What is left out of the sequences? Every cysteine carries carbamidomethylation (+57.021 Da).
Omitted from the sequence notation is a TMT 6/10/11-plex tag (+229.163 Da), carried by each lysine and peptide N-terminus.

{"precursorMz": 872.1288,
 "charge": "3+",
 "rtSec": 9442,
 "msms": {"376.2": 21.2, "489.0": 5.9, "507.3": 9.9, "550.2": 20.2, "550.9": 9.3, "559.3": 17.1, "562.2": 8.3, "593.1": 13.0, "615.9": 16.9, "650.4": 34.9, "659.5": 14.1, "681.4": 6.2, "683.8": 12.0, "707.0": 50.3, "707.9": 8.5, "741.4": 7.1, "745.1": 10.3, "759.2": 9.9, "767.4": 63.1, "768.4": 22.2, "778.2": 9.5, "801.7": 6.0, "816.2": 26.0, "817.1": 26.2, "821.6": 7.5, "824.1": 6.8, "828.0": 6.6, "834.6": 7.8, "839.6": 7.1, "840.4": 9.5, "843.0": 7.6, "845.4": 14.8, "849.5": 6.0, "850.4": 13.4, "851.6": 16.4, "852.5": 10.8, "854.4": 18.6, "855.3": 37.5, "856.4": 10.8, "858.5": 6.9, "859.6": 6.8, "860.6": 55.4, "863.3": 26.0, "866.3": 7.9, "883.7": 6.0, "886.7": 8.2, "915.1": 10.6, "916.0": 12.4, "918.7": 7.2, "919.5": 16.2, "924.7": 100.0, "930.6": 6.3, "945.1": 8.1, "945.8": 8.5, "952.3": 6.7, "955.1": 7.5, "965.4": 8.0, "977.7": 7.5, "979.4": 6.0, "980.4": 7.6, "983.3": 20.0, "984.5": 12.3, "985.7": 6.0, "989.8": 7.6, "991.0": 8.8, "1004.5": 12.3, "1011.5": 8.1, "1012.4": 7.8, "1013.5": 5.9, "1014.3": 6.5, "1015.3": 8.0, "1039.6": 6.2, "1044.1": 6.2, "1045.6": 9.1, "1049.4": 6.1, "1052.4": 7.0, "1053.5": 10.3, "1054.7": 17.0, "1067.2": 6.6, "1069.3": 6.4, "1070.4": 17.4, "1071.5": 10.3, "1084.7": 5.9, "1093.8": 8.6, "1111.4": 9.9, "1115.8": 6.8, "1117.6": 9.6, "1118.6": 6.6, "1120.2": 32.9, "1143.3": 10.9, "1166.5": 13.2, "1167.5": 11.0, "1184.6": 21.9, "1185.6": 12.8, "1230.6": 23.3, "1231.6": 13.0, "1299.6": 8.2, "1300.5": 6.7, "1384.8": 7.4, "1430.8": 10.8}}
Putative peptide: LSEDSAATLLSINSDTPYMK
ID confidence: 99%
PTMs: only the fixed ones; Calculated monoisotopic mass: 2613.3613 Da; Precursor error: +1.2 ppm; From protein: GATOR2 complex protein MIOS (MIOS, Q9NXC5); Precursor neutral mass: 2613.365 Da; Stretches of unproven order: L1-E3, D4-T8, S14-T16, P17-Y18
Assignments:
924.7: b16^2
767.4: y4
707.0: b12-H2O^2
650.4: b11-H2O^2
1120.2: b19^2
1230.6: b10
768.4: y4 M+1
1184.6: y8
376.2: y1
1070.4: y7
559.3: b3
1054.7: b18^2
615.9: b10^2
659.5: b11^2
850.4: y5-H2O
1231.6: b10 M+1
1185.6: y8 M+1
1004.5: b8
1430.8: b12
1053.5: y7-NH3
1071.5: y7 M+1
507.3: y2
1117.6: b9
1045.6: b18-H2O^2
1299.6: b11-H2O
965.4: y6-H2O
1384.8: y10
1052.4: y7-H2O
1300.5: b11-H2O M+1
1118.6: b9 M+1

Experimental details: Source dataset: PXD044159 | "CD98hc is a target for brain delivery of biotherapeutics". Organism(s): Homo sapiens. Protein cleavage by trypsin. Setup: Orbitrap Fusion, CID. The fragment scans are low resolution (about ±0.5 m/z).